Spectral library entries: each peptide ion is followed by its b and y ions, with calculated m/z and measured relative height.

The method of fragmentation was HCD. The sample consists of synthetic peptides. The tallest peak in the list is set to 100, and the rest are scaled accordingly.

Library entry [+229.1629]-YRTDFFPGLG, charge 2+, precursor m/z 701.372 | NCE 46
189.123 13 y2
246.145 4 y3
343.198 15 y4
393.234 22 b1
456.742 11 b5++
530.277 7 b6++
549.335 13 b2
578.803 4 b7++
650.382 9 b3
765.409 100 b4
912.478 20 b5
1059.546 9 b6

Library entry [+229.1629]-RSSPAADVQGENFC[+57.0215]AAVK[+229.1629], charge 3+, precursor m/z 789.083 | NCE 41
280.671 1 b3++
364.716 6 b5++
376.276 42 y1
386.271 3 b1
400.235 5 b6++
457.748 100 b7++
473.303 1 b2
475.344 25 y2
507.283 9 b8++
546.381 25 y3
560.335 3 b3
571.312 14 b9++
599.823 8 b10++
617.418 22 y4
664.344 8 b11++
721.365 8 b12++
728.425 4 b5
777.449 13 y5
794.899 1 b13++
799.462 4 b6
914.489 41 b7
924.517 3 y6
1013.558 5 b8
1038.560 2 y7
1141.616 3 b9
1198.638 2 b10
1224.624 1 y9
1327.680 1 b11
1441.723 1 b12

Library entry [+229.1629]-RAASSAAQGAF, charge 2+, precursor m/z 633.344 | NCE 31
166.086 24 y1
237.123 6 y2
294.145 2 y3
386.271 3 b1
387.227 5 b6++
422.203 4 y4
422.746 14 b7++
486.775 50 b8++
493.241 3 y5
515.286 88 b9++
550.804 100 b10++
702.410 4 b5
773.447 6 b6
844.484 15 b7
972.542 14 b8
1029.564 8 b9
1100.601 5 b10

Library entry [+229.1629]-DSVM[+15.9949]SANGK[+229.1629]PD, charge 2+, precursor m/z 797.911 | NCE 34
231.098 8 y2
345.197 40 b1
432.229 23 b2
531.298 30 b3
588.355 5 y3
645.377 15 y4
678.333 9 b4
682.866 100 b9++
731.392 5 b10++
759.420 16 y5
830.457 11 y6
836.402 5 b6
917.489 15 y7
950.445 3 b7
1007.467 2 b8
1064.524 6 y8
1163.593 2 y9
1250.625 3 y10

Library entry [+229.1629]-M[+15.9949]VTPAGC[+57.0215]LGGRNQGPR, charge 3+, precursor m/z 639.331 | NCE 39
175.119 20 y1
272.172 8 y2
329.193 14 y3
377.206 14 b1
392.712 1 y7++
421.223 4 y8++
457.252 8 y4
476.274 8 b2
477.765 8 y9++
557.780 1 y10++
571.295 16 y5
577.322 22 b3
586.291 5 y11++
621.810 4 y12++
670.336 100 y13++
720.860 19 y14++
727.396 1 y6
730.371 1 b12++
745.412 4 b5
770.394 33 y15++
784.417 3 y7
794.400 3 b13++
802.433 10 b6
822.911 3 b14++
841.439 8 y8
962.464 5 b7
1339.665 1 y13

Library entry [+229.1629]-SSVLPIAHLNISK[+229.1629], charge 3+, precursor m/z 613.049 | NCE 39
317.202 2 b1
376.276 18 y1
404.234 5 b2
463.308 49 y2
470.793 10 y6++
503.303 31 b3
506.311 4 y7++
517.813 27 b8++
574.355 8 b9++
576.392 22 y3
611.379 2 y9++
616.387 100 b4
631.377 13 b10++
687.919 2 b11++
690.435 61 y4
713.440 8 b5
803.519 41 y5
826.524 28 b6
897.561 64 b7
940.578 7 y6
1011.615 4 y7
1221.752 2 y9

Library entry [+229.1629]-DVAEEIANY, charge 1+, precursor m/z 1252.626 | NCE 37
345.197 55 b1
444.266 35 b2
515.303 40 b3
644.345 69 b4
773.388 100 b5
886.472 20 b6
957.509 8 b7
1071.552 2 b8

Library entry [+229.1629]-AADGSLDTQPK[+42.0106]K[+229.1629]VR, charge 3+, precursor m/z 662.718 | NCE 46
175.119 63 y1
274.187 12 y2
301.207 69 b1
372.244 39 b2
449.805 17 y5++
487.271 100 b3
513.835 4 y6++
544.293 44 b4
564.359 10 y7++
631.325 80 b5
631.445 8 y3
801.551 4 y4
859.436 35 b7
898.604 36 y5
960.484 3 b8
1127.710 8 y7
1242.737 3 y8

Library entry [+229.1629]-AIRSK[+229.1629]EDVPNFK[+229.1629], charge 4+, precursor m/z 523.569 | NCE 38
285.700 1 b3++
301.207 1 b1
367.724 6 y4++
376.276 14 y1
381.913 4 b6+++
420.255 100 b7+++
453.278 5 b8+++
485.629 5 b9+++
523.344 15 y2
523.644 6 b10+++
572.666 1 b11+++
629.880 21 b7++
637.387 10 y3
679.414 4 b8++
734.440 12 y4
784.962 3 b10++
833.508 7 y5

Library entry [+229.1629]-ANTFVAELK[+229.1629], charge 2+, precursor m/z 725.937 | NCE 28
301.207 87 b1
376.276 100 y1
415.250 41 b2
489.360 90 y2
516.298 47 b3
618.402 49 y3
663.366 76 b4
689.440 94 y4
762.435 80 b5
788.508 50 y5
833.472 31 b6
935.576 32 y6
962.514 60 b7
1036.624 15 y7
1075.599 32 b8
1150.667 32 y8